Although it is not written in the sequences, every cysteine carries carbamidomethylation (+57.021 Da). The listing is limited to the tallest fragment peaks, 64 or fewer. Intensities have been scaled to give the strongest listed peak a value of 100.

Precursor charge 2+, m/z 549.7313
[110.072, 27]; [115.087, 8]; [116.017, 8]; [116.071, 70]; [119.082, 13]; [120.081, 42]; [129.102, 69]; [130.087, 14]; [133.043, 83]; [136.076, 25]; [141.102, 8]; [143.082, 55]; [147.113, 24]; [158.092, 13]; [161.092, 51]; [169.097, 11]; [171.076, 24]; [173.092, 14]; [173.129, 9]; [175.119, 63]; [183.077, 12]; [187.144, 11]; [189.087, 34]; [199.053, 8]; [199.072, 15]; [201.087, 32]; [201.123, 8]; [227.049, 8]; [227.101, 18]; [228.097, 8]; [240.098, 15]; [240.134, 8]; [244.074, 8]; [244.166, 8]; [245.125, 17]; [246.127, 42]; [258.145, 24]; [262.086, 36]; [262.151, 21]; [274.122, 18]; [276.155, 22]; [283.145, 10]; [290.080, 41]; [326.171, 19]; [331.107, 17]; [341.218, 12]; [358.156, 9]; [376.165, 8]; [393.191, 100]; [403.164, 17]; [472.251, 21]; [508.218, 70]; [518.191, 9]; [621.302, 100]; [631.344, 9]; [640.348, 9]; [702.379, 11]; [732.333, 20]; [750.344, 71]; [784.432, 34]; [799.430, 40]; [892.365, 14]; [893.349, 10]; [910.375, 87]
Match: STCELDMSR, confident
Formula: C41H71N13O18S2 | Calculated mass: 1097.4481 Da | Bonds covered: 7 of 8 | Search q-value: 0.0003 | Measured neutral mass: 1097.448 Da
Fragment matches: 175.119 y1 +R; 262.151 y2 +S; 393.191 y3 +M; 508.218 y4 +D; 621.302 y5 +L; 750.344 y6 +E; 910.375 y7 +C; 189.087 b2 +ST; 158.092 y1-NH3; 245.125 y2-NH3; 376.165 y3-NH3; 732.333 y6-H2O; 892.365 y7-H2O; 893.349 y7-NH3; 171.076 b2-H2O; 331.107 b3-H2O; 161.092 a2; 244.074 internal TC-H2O; 262.086 internal TC; 290.080 internal CE; 403.164 internal CEL; 518.191 internal CELD; 133.043 Imm-C(cam)

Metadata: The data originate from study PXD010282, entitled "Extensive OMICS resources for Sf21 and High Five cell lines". The study covers Spodoptera frugiperda and Trichoplusia ni. Conditions of this sample: strain: Sf21; material: cells; extract: tryptic peptides, high pH reversed-phase prefractionated; method: MaxQuant Andromeda peak list, HCD FTMS. For digestion, trypsin was used. Charge deconvolution was applied to those fragments whose charge was readable.